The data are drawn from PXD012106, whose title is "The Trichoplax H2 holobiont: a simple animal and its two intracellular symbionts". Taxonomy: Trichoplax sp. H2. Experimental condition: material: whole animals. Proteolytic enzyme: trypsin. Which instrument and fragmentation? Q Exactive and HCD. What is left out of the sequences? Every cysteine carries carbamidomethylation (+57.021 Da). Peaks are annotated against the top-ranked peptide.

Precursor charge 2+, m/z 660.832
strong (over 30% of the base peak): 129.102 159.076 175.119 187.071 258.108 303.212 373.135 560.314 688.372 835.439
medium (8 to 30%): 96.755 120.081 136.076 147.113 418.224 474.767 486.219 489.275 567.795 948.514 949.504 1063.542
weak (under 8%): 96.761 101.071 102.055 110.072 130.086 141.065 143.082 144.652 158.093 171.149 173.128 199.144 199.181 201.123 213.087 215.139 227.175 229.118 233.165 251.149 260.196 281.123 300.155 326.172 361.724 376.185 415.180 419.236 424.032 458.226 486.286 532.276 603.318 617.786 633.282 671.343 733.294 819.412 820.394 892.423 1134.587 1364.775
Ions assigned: imm. Q = 101.07; imm. E = 102.06; imm. F = 120.08; AA internal = 143.08; y1-NH3 = 158.09; a2 = 159.08; y1 = 175.12; b2 = 187.07; DL-CO internal = 201.12; DL internal = 229.12; b3 = 258.11; ADL internal = 300.16; y2 = 303.21; b4 = 373.14; DLF internal = 376.19; y7 2+ = 418.22; a5 = 458.23; y8 2+ = 474.77; b5 = 486.22; y4 = 489.28; y9 2+ = 532.28; y5 = 560.31; y10 2+ = 567.80; y11 2+ = 603.32; b6 = 633.28; y6-NH3 = 671.34; y6 = 688.37; y7 = 835.44; y8 = 948.51; y9 = 1063.54; y10 = 1134.59
Call: DAADLFQAGEKR (99%)
Modified residues: none
Formula: C56H89N17O20
Bond coverage: 10 of 11
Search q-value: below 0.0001
From protein: Annexin (TRIADDRAFT_57118, B3S0N9)
Measured neutral mass: 1319.649 Da
Residues the ladder does not order: G9-E10